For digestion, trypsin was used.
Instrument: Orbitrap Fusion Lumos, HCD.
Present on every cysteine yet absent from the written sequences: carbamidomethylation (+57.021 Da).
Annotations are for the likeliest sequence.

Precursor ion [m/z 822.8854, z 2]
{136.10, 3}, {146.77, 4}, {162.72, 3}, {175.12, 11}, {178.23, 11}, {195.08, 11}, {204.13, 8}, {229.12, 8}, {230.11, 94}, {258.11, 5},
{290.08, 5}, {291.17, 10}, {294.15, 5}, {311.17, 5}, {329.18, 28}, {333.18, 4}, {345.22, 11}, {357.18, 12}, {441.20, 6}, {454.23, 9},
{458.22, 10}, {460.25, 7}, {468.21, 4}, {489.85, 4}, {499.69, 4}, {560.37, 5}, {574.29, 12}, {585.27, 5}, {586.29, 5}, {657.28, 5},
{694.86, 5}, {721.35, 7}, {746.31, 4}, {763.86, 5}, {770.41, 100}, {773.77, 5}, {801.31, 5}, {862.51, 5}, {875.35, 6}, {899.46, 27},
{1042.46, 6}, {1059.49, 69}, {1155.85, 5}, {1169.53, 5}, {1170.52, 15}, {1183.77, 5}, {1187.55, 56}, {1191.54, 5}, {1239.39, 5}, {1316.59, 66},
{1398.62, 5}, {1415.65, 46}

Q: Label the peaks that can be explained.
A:
175.12  y1
229.12  int VE
230.11  b2
258.11  int EQ
290.08  int CE
311.17  b3-H2O
329.18  b3
345.22  y3
357.18  int QVE
441.20  b4-NH3
458.22  b4
460.25  y4
574.29  y5
585.27  y10-H2O²⁺
586.29  b5
746.31  b6
770.41  y7
875.35  b7
899.46  y8
1042.46  y9-NH3
1059.49  y9
1169.53  y10-H2O
1170.52  y10-NH3
1187.55  y10
1316.59  y11
1398.62  y12-NH3
1415.65  y12

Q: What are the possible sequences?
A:
1) TQVEQCEPVNDAVR (prob. 99%)

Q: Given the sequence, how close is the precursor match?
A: The calculated m/z comes out at 822.8859, for an error of -0.7 ppm.

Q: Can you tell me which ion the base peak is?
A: The ion y7 accounts for m/z 770.41: the last 7 residues (PVNDAVR), charge 1+.